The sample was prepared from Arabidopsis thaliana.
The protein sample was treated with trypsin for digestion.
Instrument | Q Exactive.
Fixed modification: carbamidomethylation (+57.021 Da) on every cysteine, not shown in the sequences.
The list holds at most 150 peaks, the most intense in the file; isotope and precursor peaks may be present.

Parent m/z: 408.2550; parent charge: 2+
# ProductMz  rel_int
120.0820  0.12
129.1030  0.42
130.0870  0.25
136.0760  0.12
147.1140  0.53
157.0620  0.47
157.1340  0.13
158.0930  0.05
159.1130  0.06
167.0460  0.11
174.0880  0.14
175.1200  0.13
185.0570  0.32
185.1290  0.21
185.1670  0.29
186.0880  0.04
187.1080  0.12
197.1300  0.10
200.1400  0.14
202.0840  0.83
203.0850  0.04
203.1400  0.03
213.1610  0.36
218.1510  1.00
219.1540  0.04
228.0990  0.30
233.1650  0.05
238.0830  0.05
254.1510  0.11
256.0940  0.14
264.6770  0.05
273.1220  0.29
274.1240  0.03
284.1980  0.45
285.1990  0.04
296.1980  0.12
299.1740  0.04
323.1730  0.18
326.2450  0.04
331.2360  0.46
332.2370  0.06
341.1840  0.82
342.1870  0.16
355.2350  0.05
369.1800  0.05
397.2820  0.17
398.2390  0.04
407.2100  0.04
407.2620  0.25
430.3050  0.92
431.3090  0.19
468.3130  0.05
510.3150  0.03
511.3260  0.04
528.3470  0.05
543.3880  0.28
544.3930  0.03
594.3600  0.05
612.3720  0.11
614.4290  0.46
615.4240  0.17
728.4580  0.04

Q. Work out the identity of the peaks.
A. {"129.10": "y1-18", "130.09": "y1-17", "147.11": "y1", "157.13": "internal AI-28", "158.09": "internal NA-28", "174.09": "a2", "185.06": "b2-17", "185.13": "internal AI", "185.17": "internal IV-28", "186.09": "internal NA", "200.14": "y2-18", "202.08": "b2", "203.09": "b2+i", "213.16": "internal IV", "218.15": "y2", "219.15": "y2+i", "256.09": "b3-17", "273.12": "b3", "274.12": "b3+i", "284.20": "internal AIV", "285.20": "internal AIV+i", "299.17": "internal NAI", "326.25": "internal IVI", "331.24": "y3", "332.24": "y3+i", "369.18": "b4-17", "397.28": "internal AIVI", "398.24": "internal NAIV", "430.31": "y4", "431.31": "y4+i", "543.39": "y5", "544.39": "y5+i", "614.43": "y6", "728.46": "y7"}

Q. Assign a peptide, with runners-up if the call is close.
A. SNAIVIAK - 99%

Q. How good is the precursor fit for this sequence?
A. Theoretical m/z 408.2529; mass error +5.1 ppm.